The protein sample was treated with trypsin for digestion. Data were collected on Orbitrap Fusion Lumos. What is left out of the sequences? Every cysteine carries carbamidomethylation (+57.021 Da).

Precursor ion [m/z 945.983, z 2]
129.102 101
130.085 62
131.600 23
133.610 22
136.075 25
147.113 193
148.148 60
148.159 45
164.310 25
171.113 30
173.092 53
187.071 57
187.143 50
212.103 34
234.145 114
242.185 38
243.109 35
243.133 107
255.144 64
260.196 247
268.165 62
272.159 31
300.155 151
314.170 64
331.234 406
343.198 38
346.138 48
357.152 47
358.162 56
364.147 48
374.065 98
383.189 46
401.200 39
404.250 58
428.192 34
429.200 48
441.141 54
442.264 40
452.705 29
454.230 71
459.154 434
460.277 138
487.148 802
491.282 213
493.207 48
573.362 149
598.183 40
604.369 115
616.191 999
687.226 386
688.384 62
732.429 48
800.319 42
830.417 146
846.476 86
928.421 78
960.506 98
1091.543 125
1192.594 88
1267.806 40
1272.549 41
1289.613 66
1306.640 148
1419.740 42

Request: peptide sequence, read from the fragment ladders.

The precursor ion (m/z 945.983, charge 2+) has a neutral mass of 1889.951 Da.

y ladder as read from the C-terminus, with water plus a proton (19.018) as the base:
y1 147.113: +128.095 = K
y2 234.145: +87.032 = S
y4 404.250: +170.105 = possibly A + V, or G + L/I (order not shown)
y5 491.282: +87.032 = S
y6 604.369: +113.087 = L/I
y7 732.429: +128.060 = Q
y8 846.476: +114.047 = N
y9 960.506: +114.030 = N
y10 1091.543: +131.037 = M
y11 1192.594: +101.051 = T
y12 1306.640: +114.046 = N
y13 1419.740: +113.100 = L/I
End of the y ladder to MH+: 471.22 = a gap of unknown composition

b ladder from the N-terminus, baseline proton = 1.007:
b2 173.092: +172.085 = possibly A + T (order not shown)
b4 343.198: +170.106 = possibly A + V, or G + L/I (order not shown)

Joining the ladders at b 343.198 and y 1419.740: 129.03 = E

Putting the steps together: [172.085][170.106]ELNTMNNQLS[170.105]SK. This is not a full sequence. L = Leu or Ile.

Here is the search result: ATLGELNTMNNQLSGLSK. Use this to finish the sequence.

AT accounts for the 172.085 gap (calc. 172.085).
LG accounts for the 170.106 gap (calc. 170.106).
GL accounts for the 170.105 gap (calc. 170.106).
Its calculated mass is 1889.952 Da, and the precursor gives 1889.951.

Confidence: very strong, 99%
Fragment assignments: 147.113: y1 | 234.145: y2 | 404.250: y4 | 491.282: y5 | 604.369: y6 | 732.429: y7 | 846.476: y8 | 960.506: y9 | 1091.543: y10 | 1192.594: y11 | 1306.640: y12 | 1419.740: y13 | 173.092: b2 | 343.198: b4 | 129.102: y1-H2O | 130.085: y1-NH3 | 1289.613: y12-NH3 | 268.165: b3-H2O | 454.230: b5-H2O | 272.159: int(TLG) | 300.155: int(LGE) | 357.152: int(NNQ) | 401.200: int(TLGE)